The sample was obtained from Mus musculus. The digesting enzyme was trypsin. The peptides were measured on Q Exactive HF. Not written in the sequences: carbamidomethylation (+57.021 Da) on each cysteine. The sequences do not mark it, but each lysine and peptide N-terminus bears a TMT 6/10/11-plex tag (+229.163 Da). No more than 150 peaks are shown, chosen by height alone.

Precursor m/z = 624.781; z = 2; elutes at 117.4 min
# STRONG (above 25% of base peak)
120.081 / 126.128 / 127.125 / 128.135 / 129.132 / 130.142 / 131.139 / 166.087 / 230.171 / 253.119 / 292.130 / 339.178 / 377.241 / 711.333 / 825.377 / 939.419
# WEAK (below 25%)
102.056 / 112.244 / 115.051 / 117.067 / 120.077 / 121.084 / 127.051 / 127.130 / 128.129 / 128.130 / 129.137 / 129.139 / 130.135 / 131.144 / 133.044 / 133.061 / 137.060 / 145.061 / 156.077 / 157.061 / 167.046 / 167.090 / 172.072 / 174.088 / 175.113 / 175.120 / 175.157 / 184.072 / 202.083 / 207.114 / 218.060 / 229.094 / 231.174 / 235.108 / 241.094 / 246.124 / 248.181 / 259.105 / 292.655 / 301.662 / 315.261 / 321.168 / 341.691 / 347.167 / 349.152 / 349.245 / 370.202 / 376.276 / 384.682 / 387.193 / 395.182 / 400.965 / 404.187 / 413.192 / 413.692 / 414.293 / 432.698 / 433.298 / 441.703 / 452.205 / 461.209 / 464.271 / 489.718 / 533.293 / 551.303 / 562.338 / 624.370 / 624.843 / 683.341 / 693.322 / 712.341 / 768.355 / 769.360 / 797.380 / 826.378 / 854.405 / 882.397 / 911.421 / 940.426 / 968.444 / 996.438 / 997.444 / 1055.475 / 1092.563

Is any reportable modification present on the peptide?
No, nothing to report.

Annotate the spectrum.
166.087 is y1, 253.119 is y2, 377.241 is b1, 464.271 is b2, 551.303 is b3, 711.333 is b4, 768.355 is b5, 825.377 is b6, 882.397 is b7, 939.419 is b8, 996.438 is b9, 235.108 is y2-18, 292.130 is y3-18, 349.152 is y4-18, 533.293 is b3-18, 693.322 is b4-18, 349.245 is a1, 683.341 is a4, 797.380 is a6, 854.405 is a7, 911.421 is a8, 968.444 is a9, 115.051 is GG internal, 117.067 is GS-28 internal, 127.051 is GS-18 internal, 145.061 is GS internal, 172.072 is GGG internal, 184.072 is GGS-18 internal, 202.083 is GGS internal, 218.060 is CG internal, 229.094 is GGGG internal, 259.105 is GGGS internal, 120.081 is imm. F, 133.044 is imm. C(cam), 230.171 is tag ion, 126.128 is reporter ion, 127.125 is reporter ion, 127.130 is reporter ion, 128.129 is reporter ion, 128.130 is reporter ion, 128.135 is reporter ion, 129.132 is reporter ion, 129.137 is reporter ion, 129.139 is reporter ion, 130.135 is reporter ion, 130.142 is reporter ion, 131.139 is reporter ion, 131.144 is reporter ion, 121.084 is imm. F M+1, 167.090 is y1 M+1, 231.174 is tag ion M+1, 712.341 is b4 M+1, 769.360 is b5 M+1, 826.378 is b6 M+1, 940.426 is b8 M+1, 997.444 is b9 M+1

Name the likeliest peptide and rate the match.
FSSCGGGGGSF - near certain, 99%

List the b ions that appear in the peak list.
b1, b2, b3, b4, b5, b6, b7, b8 and b9.

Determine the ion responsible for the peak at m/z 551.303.
Identity of m/z 551.303: b3 - the first 3 residues (FSS), charge 1+.

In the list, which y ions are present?
y1 and y2.

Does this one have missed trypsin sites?
None were missed.